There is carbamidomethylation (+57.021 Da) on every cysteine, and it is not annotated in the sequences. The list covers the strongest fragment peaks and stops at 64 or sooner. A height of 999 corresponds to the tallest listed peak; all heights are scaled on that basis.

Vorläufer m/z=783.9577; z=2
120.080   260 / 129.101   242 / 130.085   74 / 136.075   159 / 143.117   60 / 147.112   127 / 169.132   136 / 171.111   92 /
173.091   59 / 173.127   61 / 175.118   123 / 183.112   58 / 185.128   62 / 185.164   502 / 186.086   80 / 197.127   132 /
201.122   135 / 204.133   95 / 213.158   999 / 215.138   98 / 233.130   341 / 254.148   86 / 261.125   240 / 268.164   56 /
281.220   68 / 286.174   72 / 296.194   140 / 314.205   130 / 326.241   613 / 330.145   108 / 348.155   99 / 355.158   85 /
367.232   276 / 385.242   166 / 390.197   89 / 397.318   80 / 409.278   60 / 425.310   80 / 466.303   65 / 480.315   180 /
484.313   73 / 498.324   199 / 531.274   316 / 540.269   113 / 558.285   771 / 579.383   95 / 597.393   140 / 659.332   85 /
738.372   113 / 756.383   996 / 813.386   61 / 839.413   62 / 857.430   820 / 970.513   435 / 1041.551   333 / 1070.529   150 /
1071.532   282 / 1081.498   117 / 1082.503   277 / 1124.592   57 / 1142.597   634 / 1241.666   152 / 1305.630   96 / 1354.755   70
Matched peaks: nothing assigned
Match: no confident match

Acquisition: The proteins were cleaved with trypsin. The fragmentation method was HCD, and the measurements were made on Q Exactive Plus.